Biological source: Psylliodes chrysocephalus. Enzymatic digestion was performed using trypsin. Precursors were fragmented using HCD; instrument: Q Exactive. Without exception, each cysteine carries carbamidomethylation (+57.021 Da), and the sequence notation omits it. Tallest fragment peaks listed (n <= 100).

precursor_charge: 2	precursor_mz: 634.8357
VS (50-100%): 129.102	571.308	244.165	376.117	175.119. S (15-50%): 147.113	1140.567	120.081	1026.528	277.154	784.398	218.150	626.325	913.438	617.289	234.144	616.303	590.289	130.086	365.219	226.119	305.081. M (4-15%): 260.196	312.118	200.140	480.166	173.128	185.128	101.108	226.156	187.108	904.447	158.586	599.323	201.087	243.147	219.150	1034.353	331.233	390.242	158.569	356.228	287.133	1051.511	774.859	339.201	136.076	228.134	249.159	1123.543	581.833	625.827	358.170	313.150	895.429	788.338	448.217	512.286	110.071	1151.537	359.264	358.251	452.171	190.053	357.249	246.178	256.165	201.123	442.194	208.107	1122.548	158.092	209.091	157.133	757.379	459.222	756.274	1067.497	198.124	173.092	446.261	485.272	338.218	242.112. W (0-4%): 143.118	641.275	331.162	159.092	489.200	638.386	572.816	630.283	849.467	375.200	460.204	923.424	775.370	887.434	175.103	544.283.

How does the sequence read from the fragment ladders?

Precursor m/z = 634.8357, charge = 2+, neutral mass = 1267.657 Da.

The y ions, taken from the C-terminus, build up from water plus a proton (19.018):
y1 147.113: +128.095 = K
y2 218.150: +71.037 = A
y3 365.219: +147.069 = F
y4 512.286: +147.067 = F
y5 599.323: +87.037 = S
y7 784.398: +185.075 = a mass that would fit A + N, or G + Q
y8 913.438: +129.040 = E
y9 1026.528: +113.090 = L/I
y10 1140.567: +114.039 = N
From the end of the y ladder to the whole peptide (MH+): 128.10 = K

b series read N-terminus first; origin at a proton (1.007):
b2 243.147: +242.140 = a mass that would fit E + L/I, or K + N
b3 356.228: +113.081 = L/I
b4 485.272: +129.044 = E
b? 757.379: +272.107 = an unassigned stretch
b? 904.447: +147.068 = F
b? 1051.511: +147.064 = F
b? 1122.548: +71.037 = A
From the final b ion to the whole peptide (MH+ minus water): 128.11 = K

Putting the steps together: KNLE[gap 185.075]SFFAK. This is not a full sequence. I and L are not distinguished.

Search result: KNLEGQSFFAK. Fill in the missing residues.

- GQ: calculated 185.080, observed 185.075
The whole peptide comes to 1267.656 Da, against 1267.657 measured.

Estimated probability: 99%
Matched peaks:
a1+: 101.108
F immonium: 120.081
y1-H2O+: 129.102
y1-NH3+: 130.086
y1+: 147.113
y2-H2O+: 200.140
y2-NH3+: 201.123
y2+: 218.150
b2-NH3+: 226.119
b2+: 243.147
b3-H2O+: 338.218
b3-NH3+: 339.201
b3+: 356.228
y3+: 365.219
y8-H2O++: 448.217
b4+: 485.272
y4+: 512.286
y5+: 599.323
prec-H2O++: 625.827
prec-NH3++: 626.325
b7+: 757.379
y7+: 784.398
b8-NH3+: 887.434
y8-H2O+: 895.429
b8+: 904.447
y8+: 913.438
y9+: 1026.528
b9+: 1051.511
b10+: 1122.548
y10-NH3+: 1123.543
y10+: 1140.567